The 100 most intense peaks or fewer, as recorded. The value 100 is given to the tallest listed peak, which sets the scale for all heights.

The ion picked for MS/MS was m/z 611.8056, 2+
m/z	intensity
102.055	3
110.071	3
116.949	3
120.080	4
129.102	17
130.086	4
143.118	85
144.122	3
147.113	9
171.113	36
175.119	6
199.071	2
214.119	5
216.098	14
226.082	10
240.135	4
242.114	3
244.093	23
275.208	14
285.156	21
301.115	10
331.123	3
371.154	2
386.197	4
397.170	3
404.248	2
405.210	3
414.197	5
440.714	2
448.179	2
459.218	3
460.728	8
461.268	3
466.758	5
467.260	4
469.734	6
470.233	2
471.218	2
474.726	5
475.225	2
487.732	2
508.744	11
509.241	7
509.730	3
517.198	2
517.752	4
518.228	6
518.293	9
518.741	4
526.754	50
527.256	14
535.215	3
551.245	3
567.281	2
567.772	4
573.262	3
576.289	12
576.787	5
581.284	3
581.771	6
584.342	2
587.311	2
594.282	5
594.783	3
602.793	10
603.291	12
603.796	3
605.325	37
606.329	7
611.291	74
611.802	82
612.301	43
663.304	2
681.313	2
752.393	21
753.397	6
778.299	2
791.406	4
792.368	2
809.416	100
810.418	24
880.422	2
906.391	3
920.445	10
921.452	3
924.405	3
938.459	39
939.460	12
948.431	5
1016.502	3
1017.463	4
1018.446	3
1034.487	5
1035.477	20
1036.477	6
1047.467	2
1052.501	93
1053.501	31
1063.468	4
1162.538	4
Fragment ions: y1 147.113, y2 275.208, y3 404.248, y4 461.268, y5 518.293, y6 605.325, y7 752.393, y8 809.416, y8²⁺ 405.210, y9 938.459, y9²⁺ 469.734, y10 1052.501, y10²⁺ 526.754, y11²⁺ 576.289, b2 171.113, b3 285.156, b4 414.197, b5 471.218, y1-H2O 129.102, y1-NH3 130.086, y6-H2O 587.311, y8-H2O 791.406, y9-H2O 920.445, y9-H2O²⁺ 460.728, y10-H2O 1034.487, y10-NH3 1035.477, y10-H2O²⁺ 517.752, y11-H2O²⁺ 567.281, y11-NH3²⁺ 567.772, b4-NH3 397.170, a2 143.118, parent-NH3²⁺ 603.291, parent²⁺ 611.802, internal VN 214.119, internal NE-CO 216.098, internal NE-H2O 226.082, internal NE 244.093, internal NEG 301.115, internal SGGE 331.123, internal NEGF 448.179, Imm-E 102.055, Imm-F 120.080, a2 13C 144.122, y9²⁺ 13C 470.233, y10²⁺ 13C 527.256, y11²⁺ 13C 576.787, parent-NH3²⁺ 13C 603.796, y6 13C 606.329, parent²⁺ 13C 612.301, y7 13C 753.397, y8 13C 810.418, y9-H2O 13C 921.452, y9 13C 939.460, y10-NH3 13C 1036.477, y10 13C 1053.501
ID: AVNEGFSGGEKK
ID confidence: 99%
Other possibilities: n/a
Modifications: none
Monoisotopic mass: 1221.5990 Da
Mass error: -1.9 ppm
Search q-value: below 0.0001
Measured neutral mass: 1221.597 Da

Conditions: This sample is of Akkermansia muciniphila ATCC BAA-835 origin. The sample: strain: MucT (ATCC BAA-835); material: cells; medium: basal medium; treatment: vehicle control; time: 12 h. The protease used was trypsin. Fragmentation: HCD; instrument: Orbitrap Exploris 480.